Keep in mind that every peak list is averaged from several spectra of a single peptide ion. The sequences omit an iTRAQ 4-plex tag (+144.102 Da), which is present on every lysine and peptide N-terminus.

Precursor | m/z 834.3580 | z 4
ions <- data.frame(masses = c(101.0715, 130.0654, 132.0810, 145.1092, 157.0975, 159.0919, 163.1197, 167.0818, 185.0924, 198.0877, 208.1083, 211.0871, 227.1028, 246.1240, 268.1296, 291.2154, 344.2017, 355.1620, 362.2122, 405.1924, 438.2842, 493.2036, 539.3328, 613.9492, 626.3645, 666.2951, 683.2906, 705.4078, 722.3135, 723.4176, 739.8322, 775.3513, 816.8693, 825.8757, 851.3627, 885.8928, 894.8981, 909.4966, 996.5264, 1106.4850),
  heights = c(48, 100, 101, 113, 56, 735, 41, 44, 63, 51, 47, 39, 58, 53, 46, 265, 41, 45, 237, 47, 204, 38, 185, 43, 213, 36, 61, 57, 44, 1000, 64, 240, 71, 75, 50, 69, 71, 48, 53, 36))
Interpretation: MESTEENEDRLATS(+79.97)S(+79.97)PEQSWPSTFK [50%]; alternatively MESTEENEDRLAT(+79.97)SS(+79.97)PEQSWPSTFK [20%]; alternatively MESTEENEDRLATSS(+79.97)PEQS(+79.97)WPSTFK [15%]
The doubt is over which residue is modified.
From protein: Protein PML (Pml, Q60953)
Position in protein: 501-525
Fragment annotation (top candidate): {"291.2154": "y1 +K", "438.2842": "y2 +F", "539.3328": "y3 +T", "626.3645": "y4 +S", "723.4176": "y5 +P", "362.2122": "y5++", "909.4966": "y6 +W", "996.5264": "y7 +S", "405.1924": "b2 +ME", "722.3135": "b5 +STE", "851.3627": "b6 +E", "683.2906": "b10++", "739.8322": "b11++ +L", "775.3513": "b12++ +A", "825.8757": "b13++ +T", "705.4078": "y5-H2O", "816.8693": "b13-H2O++", "157.0975": "int PS-CO", "167.0818": "int PS-H2O", "185.0924": "int PS", "227.1028": "int PE", "355.1620": "int PEQ", "101.0715": "Imm-Q", "159.0919": "Imm-W", "145.1092": "tag ion"}

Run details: The sample derives from Mus musculus. Fragmentation | HCD.